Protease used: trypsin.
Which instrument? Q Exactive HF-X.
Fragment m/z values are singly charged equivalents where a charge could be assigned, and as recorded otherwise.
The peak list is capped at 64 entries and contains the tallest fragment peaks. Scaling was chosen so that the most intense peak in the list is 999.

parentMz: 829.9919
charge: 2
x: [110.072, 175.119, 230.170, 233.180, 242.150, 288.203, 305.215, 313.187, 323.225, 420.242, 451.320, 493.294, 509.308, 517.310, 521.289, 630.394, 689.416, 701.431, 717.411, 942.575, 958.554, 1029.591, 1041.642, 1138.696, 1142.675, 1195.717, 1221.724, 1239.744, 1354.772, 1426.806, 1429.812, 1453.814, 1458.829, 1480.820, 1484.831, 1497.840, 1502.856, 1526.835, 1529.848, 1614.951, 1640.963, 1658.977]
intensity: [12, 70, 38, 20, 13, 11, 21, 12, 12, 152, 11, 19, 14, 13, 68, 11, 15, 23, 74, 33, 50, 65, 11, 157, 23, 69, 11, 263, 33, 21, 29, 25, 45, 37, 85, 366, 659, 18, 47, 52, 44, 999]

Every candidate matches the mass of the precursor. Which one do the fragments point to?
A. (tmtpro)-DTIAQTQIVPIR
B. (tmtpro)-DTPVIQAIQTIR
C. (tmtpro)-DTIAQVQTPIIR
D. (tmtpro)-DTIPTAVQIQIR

Candidate B: (tmtpro)-DTPVIQAIQTIR. Matches among the b and y ions: 6 for A, 15 for B, 6 for C and 6 for D.

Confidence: near certain
Marked peaks:
175.119 → y1
288.203 → y2
305.215 → cleaved tag
313.187 → int. IQA
420.242 → b1
493.294 → a2
509.308 → int. PVIQA
517.310 → y4
521.289 → b2
630.394 → y5
689.416 → a4
701.431 → y6
717.411 → b4
942.575 → y8
958.554 → b6
1029.591 → b7
1041.642 → y9
1138.696 → y10
1142.675 → b8
1221.724 → y11-H2O
1239.744 → y11
1658.977 → parent